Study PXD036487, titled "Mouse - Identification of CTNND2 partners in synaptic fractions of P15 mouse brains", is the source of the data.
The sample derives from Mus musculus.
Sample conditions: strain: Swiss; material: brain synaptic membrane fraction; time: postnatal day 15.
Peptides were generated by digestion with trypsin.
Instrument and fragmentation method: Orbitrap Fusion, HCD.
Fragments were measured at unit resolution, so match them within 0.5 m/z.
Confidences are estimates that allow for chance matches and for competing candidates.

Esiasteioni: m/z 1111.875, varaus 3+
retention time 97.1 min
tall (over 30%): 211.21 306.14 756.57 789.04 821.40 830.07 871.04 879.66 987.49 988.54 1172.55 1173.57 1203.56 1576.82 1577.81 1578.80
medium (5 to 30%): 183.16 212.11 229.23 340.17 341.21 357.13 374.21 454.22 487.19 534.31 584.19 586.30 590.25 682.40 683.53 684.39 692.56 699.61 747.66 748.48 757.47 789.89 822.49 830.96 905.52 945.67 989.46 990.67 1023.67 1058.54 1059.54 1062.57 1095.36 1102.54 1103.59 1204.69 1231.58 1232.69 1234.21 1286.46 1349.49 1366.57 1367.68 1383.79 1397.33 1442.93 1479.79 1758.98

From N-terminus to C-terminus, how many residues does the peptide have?
Residues: 29.

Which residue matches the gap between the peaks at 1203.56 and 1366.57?
The match is tyrosine (Y): gap 163.01, residue mass 163.06.

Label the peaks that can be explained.
306.14 y2; 211.21 y3++; 534.31 y4; 987.49 y8; 1102.54 y9; 1203.56 y10; 1366.57 y11; 1479.79 y12; 1576.82 y13; 789.04 y13++; 1442.93 y24++; 1058.54 b10; 1172.55 b11; 1383.79 b13; 692.56 b13++; 756.57 b14++; 830.07 b15++; 879.66 b16++; 1286.46 b23++; 988.54 y8 isotope; 1059.54 b10 isotope; 1103.59 y9 isotope; 1173.57 b11 isotope; 1204.69 y10 isotope; 1367.68 y11 isotope; 1577.81 y13 isotope

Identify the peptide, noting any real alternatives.
SSSGMPIRIENPNQFVPLYTDPQEVLDMR
Est. probability: 99%

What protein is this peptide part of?
Beta-adducin (Add2, Q9QYB8), residues 471 to 499.